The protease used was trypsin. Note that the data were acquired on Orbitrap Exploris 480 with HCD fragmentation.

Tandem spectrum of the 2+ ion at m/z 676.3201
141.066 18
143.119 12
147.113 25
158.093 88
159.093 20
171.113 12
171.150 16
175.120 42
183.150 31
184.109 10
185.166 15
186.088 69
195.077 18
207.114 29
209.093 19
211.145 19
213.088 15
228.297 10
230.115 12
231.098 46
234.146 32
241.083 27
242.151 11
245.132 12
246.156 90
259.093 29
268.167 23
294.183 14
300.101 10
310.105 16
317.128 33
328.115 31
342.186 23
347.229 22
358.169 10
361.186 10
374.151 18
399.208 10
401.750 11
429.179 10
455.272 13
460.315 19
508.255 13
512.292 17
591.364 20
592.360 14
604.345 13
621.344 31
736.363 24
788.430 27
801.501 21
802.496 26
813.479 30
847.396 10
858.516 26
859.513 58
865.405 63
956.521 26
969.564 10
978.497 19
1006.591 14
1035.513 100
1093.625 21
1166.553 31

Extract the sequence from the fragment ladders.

The precursor appears at m/z 676.3201 with charge 2+; its neutral mass is 1350.626 Da.

y ladder from the C-terminus, baseline water + proton = 19.018:
y1 175.120: +156.102 = R
y2 246.156: +71.036 = A
y3 361.186: +115.030 = D
y4 508.255: +147.069 = F
y5 621.344: +113.089 = L/I
y6 736.363: +115.019 = D
y7 865.405: +129.042 = E
y8 978.497: +113.092 = L/I
y9 1035.513: +57.016 = G
y10 1166.553: +131.040 = M
Last y -> MH+ (whole peptide): 185.08 = possibly A + N, or G + Q

b series read N-terminus first; origin at a proton (1.007):
b2 186.088: +185.081 = possibly A + N, or G + Q
b3 317.128: +131.040 = M
b4 374.151: +57.023 = G

These singly charged ions give only part of the sequence: (185.081 Da)MGLEDLFDAR. I and L are not distinguished.

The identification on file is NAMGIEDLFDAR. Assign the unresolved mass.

185.081: NA, 185.080 by calculation
The peptide's calculated mass is 1350.624 Da.

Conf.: almost certain, 99%
Marked peaks: 143.119 int GI-28 | 158.093 a2 | 171.113 int GI | 175.120 y1 | 186.088 b2 | 246.156 y2 | 300.101 b3-17 | 317.128 b3 | 361.186 y3 | 374.151 b4 | 508.255 y4 | 621.344 y5 | 736.363 y6 | 847.396 y7-18 | 865.405 y7 | 978.497 y8 | 1035.513 y9 | 1166.553 y10